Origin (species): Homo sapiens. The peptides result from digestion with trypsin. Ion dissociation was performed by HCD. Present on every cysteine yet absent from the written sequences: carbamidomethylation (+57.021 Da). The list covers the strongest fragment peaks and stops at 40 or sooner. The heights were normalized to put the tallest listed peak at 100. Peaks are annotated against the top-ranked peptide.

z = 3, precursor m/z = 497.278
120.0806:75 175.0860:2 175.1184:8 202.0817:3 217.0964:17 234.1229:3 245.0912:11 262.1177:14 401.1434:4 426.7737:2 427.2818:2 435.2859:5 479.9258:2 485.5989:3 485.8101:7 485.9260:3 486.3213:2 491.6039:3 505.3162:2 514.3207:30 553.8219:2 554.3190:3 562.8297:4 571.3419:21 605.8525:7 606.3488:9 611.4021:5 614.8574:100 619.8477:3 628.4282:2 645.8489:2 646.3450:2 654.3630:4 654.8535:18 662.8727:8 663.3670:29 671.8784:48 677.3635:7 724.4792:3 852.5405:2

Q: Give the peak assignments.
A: y1 at 175.1184; y5 at 628.4282; y7^2+ at 435.2859; y8^2+ at 485.8101; y9^2+ at 514.3207; y10^2+ at 571.3419; y11^2+ at 614.8574; y12^2+ at 671.8784; b2 at 262.1177; y5-NH3 at 611.4021; y6-NH3 at 724.4792; y7-NH3 at 852.5405; y7-NH3^2+ at 426.7737; y9-H2O^2+ at 505.3162; y10-NH3^2+ at 562.8297; y11-H2O^2+ at 605.8525; y11-NH3^2+ at 606.3488; y12-H2O^2+ at 662.8727; y12-NH3^2+ at 663.3670; b2-NH3 at 245.0912; a2 at 234.1229; parent-NH3^3+ at 491.6039; int(NS) at 202.0817; Imm-F at 120.0806

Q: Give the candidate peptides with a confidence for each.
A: FNSNGTQLLALRR
Conf.: secure

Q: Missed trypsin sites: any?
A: It contains 1, located after R12.

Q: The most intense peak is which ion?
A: At m/z 614.8574: y11^2+, corresponding to the last 11 residues (SNGTQLLALRR), charge 2+.

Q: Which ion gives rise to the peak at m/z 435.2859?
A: That peak, m/z 435.2859, is y7^2+: the last 7 residues (QLLALRR), charge 2+.